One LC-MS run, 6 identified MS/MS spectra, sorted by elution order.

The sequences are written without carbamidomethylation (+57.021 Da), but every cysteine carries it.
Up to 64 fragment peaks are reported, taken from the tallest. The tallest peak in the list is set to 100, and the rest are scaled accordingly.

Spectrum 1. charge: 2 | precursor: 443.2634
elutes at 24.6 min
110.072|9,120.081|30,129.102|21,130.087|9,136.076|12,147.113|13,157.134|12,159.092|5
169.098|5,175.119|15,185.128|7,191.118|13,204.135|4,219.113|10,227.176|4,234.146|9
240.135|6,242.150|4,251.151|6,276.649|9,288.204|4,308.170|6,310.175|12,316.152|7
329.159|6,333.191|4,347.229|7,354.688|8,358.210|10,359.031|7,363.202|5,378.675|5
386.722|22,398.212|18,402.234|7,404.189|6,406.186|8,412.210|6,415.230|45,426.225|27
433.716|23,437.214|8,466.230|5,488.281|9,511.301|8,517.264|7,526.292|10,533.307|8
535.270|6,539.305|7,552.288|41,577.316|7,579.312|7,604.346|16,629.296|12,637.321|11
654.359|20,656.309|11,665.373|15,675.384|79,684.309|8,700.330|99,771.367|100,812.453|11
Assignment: IPAAWLSK
Reliability: firm, 99%
Modifications: none
Precursor error: +0.3 ppm
Share of listed intensity explained: 20%
Order not shown by the fragments: none
Annotated peaks:
675.384,y6
386.722,y7^2
129.102,y1-H2O
604.346,y5
147.113,y1
130.087,y1-NH3
234.146,y2
533.307,y4
347.229,y3
159.092,Imm-W

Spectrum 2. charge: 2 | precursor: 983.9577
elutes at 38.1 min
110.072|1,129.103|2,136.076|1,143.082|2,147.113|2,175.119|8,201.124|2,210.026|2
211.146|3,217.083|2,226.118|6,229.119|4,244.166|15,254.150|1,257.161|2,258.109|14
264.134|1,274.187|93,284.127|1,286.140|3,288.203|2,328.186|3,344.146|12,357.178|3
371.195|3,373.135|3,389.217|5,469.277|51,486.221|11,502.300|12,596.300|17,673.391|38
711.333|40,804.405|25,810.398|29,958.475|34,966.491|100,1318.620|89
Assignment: AADLDVCTVM(ox)AMGFPQPK
Reliability: good, 90%
Modifications: oxidation on M10
Precursor error: +0.5 ppm
Share of listed intensity explained: 33%
Order not shown by the fragments: V6-A11, M12-F14, P15-Q16
Annotated peaks:
1318.620,y12-CH4SO
469.277,y4
804.405,y7
244.166,y2
258.109,b3
486.221,b5
371.195,b4
129.103,y1-H2O
143.082,b2
147.113,y1

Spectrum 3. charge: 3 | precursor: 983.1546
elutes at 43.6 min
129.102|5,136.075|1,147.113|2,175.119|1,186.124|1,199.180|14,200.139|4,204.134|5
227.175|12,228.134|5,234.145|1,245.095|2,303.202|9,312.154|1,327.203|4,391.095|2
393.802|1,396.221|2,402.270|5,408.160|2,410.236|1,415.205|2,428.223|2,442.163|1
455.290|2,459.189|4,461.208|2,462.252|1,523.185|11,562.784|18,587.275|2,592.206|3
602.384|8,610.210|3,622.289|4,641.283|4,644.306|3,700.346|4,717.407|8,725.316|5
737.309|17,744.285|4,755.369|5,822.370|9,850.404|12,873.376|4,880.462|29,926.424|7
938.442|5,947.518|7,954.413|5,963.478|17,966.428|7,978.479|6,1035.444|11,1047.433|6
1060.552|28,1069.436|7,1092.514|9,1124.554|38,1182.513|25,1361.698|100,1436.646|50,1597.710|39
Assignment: IIIDTNNNPEHFLTSNPM(ox)YDSLVVGK
Reliability: good, 90%
Modifications: oxidation on M18
Precursor error: -0.5 ppm
Share of listed intensity explained: 24%
Order not shown by the fragments: I3-D4, T5-E10, H11-N16, P17-Y19, S21-L22
Annotated peaks:
1124.554,b10
562.784,y10^2
199.180,a2
227.175,b2
523.185,internal PM(ox)YD
303.202,y3
717.407,y7
602.384,y6
978.479,b9-NH3
129.102,y1-H2O
402.270,y4
204.134,y2
408.160,internal PM(ox)Y
455.290,b4
147.113,y1
186.124,y2-H2O
136.075,Imm-Y

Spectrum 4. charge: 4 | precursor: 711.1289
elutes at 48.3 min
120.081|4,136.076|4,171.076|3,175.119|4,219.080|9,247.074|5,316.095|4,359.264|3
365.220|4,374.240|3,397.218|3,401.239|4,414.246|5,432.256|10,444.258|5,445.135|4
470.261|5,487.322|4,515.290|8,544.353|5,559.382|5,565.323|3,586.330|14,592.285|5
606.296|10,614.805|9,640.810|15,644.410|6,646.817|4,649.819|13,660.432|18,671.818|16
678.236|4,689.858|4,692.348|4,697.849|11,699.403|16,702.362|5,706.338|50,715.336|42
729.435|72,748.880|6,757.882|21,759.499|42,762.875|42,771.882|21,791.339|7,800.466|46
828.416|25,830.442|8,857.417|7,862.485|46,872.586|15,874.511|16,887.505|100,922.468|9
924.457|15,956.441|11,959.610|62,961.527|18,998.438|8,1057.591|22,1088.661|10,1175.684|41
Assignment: MPGLAHPHLCLDSILEGISAGGAAGLKR
Reliability: good, 90%
Modifications: only the fixed ones
Precursor error: +2.7 ppm
Share of listed intensity explained: 44%
Order not shown by the fragments: M1-D12, G17-I18, G21-A23, A24-K27
Annotated peaks:
887.505,y10
729.435,y8
706.338,b13-H2O^2
800.466,y9
715.336,b13^2
762.875,b14-H2O^2
828.416,b15^2
1057.591,y12
771.882,b14^2
671.818,b12^2
444.258,y10^2
544.353,y5
175.119,y1
365.220,y8^2

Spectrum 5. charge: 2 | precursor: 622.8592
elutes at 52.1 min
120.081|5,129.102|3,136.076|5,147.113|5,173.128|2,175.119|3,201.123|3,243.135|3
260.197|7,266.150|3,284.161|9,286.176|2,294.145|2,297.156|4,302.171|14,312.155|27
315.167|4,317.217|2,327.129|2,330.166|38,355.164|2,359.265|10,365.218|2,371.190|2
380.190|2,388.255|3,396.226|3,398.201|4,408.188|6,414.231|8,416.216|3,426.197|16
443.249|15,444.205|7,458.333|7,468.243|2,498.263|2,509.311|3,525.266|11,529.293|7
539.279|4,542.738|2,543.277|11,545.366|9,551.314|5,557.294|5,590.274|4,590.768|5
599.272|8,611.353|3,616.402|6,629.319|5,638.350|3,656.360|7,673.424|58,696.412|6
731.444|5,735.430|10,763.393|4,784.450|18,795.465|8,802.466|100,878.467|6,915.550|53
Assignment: (ac)-SSLIEGASVVLK
Reliability: firm, 99%
Modifications: acetylation on the N-terminus
Precursor error: +1.2 ppm
Share of listed intensity explained: 65%
Order not shown by the fragments: S1-L3
Annotated peaks:
802.466,y8
673.424,y7
915.550,y9
330.166,b3
312.155,b3-H2O
784.450,y8-H2O
443.249,b4
302.171,a3
359.265,y3
545.366,y5
260.197,y2
458.333,y4
616.402,y6
147.113,y1
629.319,b6
315.167,internal GASV
201.123,internal SL
129.102,y1-H2O
243.135,internal IE
286.176,internal SVV
371.190,internal IEGA
173.128,internal SL-CO

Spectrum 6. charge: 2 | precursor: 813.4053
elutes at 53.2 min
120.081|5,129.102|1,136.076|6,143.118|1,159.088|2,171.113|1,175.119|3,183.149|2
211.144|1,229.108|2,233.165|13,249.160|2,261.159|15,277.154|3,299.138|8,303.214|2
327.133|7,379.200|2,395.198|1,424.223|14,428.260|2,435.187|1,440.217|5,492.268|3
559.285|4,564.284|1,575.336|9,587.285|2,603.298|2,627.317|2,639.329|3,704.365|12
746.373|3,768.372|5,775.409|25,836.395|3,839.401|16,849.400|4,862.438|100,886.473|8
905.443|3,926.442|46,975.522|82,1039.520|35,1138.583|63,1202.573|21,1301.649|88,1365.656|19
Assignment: FIYYLSAEFLM(ox)GR
Reliability: firm, 99%
Modifications: oxidation on M11
Precursor error: +0.1 ppm
Share of listed intensity explained: 86%
Order not shown by the fragments: F1-I2, F9-G12
Annotated peaks:
862.438,y8-CH4SO
1301.649,y11-CH4SO
975.522,y9-CH4SO
1138.583,y10-CH4SO
926.442,y8
1039.520,y9
775.409,y7-CH4SO
1202.573,y10
1365.656,y11
839.401,y7
261.159,b2
424.223,b3
233.165,a2
136.076,Imm-Y
120.081,Imm-F
440.217,internal IYY
768.372,y6
639.329,y5
175.119,y1
587.285,b4
428.260,y4-CH4SO
435.187,internal SAEF

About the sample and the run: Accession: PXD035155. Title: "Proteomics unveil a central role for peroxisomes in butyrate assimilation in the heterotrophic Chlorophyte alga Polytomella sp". Sample source (organism): Polytomella sp. SAG 198.80. The sample: strain: SAG 198.80; material: cells; medium: HBP medium with butyrate (1 gC/L); time: exponential growth phase. The digest was prepared with trypsin. MS used: Q Exactive HF.